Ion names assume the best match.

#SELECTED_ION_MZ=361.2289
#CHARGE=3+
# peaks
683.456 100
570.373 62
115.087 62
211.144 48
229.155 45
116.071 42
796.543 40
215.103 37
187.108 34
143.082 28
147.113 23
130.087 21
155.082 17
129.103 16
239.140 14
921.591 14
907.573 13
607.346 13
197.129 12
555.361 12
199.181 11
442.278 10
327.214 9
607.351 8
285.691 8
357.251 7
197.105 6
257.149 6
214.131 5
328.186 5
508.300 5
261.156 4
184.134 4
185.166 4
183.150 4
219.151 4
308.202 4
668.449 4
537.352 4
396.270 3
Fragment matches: 570.373 y5, 285.691 y5^2, 683.456 y6, 907.573 b8
Call: (ac)-LDKIGIPKR - 70% or LDK(ac)IGIPKR - 10% or something unlisted - 20%
The site of the modification is ambiguous.
Measured neutral mass: 1080.665 Da

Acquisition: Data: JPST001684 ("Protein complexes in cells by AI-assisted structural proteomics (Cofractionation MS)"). Sample species: Bacillus subtilis subsp. subtilis str. 168. Recorded for this sample: strain: 168. The proteins underwent trypsin digestion. Acquisition instrument: Q Exactive.